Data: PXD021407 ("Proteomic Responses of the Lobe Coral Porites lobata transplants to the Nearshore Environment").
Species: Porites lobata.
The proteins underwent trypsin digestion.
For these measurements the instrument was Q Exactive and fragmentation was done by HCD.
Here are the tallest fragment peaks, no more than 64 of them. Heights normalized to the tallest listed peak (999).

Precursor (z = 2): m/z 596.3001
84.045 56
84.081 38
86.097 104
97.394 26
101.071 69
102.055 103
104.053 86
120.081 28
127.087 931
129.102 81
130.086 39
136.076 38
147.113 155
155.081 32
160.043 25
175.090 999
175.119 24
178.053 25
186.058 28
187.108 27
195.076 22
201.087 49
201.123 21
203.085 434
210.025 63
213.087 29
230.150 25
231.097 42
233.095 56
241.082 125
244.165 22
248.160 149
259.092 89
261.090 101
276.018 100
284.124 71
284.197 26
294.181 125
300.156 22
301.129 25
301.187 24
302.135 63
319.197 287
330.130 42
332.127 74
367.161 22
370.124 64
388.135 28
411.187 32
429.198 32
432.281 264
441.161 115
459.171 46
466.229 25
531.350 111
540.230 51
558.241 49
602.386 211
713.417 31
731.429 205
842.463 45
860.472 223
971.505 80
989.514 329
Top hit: no confident match
Measured neutral mass: 1190.586 Da